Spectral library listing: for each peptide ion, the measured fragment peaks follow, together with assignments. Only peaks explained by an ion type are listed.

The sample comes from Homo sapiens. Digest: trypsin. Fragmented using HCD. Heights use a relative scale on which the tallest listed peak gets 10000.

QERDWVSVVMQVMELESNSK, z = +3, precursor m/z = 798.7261
(129.104) 1078 y1-H2O
(147.114) 1227 y1
(159.093) 1677 imm W
(159.114) 902 internal VS-CO
(187.109) 1477 internal VS
(200.141) 1366 internal QV-CO
(203.123) 3235 internal VM-CO
(228.136) 1305 internal QV
(231.118) 3120 internal VM
(234.147) 3428 y2
(243.136) 1060 internal EL
(260.109) 8350 internal MQ
(261.093) 2374 internal ME
(286.179) 1147 internal VSV
(331.161) 1093 y3-NH3
(348.191) 3857 y3
(359.178) 5244 internal VMQ
(374.178) 1101 internal MEL
(407.700) 1207 b6 2+
(417.216) 966 y4-H2O
(418.200) 1135 y4-NH3
(435.224) 10000 y4
(442.211) 7363 b7-H2O 2+
(451.216) 3853 b7 2+
(491.746) 7002 b8-H2O 2+
(500.751) 5112 b8 2+
(529.239) 1157 b4
(541.281) 1234 b9-H2O 2+
(546.258) 1268 y5-H2O
(550.286) 4673 b9 2+
(564.268) 5249 y5
(573.782) 1141 y10-H2O 2+
(615.807) 882 b10 2+
(677.353) 4490 y6
(679.836) 980 b11 2+
(715.321) 1029 b5
(729.372) 901 b12 2+
(788.386) 930 y7-H2O
(806.397) 3940 y7
(814.392) 1936 b6
(883.414) 3379 b7-H2O
(901.424) 2729 b7
(937.439) 7803 y8
(972.500) 1379 a8
(1000.495) 5449 b8
(1036.508) 3452 y9
(1071.568) 945 a9
(1099.564) 3726 b9
(1147.544) 1115 y10-NH3
(1164.568) 1483 y10
(1230.606) 1261 b10
(1295.610) 1221 y11
Posterior probability: 0.99